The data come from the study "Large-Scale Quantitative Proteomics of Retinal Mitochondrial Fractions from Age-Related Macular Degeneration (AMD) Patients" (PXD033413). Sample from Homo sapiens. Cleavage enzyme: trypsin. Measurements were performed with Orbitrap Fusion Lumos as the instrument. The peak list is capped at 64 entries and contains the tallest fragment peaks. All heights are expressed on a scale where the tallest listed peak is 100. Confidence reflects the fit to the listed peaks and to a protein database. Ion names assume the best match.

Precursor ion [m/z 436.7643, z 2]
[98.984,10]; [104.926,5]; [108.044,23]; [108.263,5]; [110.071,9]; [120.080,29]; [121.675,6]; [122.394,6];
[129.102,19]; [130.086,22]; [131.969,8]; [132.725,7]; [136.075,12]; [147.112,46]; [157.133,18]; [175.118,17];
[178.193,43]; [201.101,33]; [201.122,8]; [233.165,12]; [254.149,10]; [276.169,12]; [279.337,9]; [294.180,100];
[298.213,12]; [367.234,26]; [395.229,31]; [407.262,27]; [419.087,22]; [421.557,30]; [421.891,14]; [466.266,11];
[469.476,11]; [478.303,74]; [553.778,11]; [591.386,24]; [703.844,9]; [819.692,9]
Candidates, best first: no peptide assigned
Measured neutral mass: 871.514 Da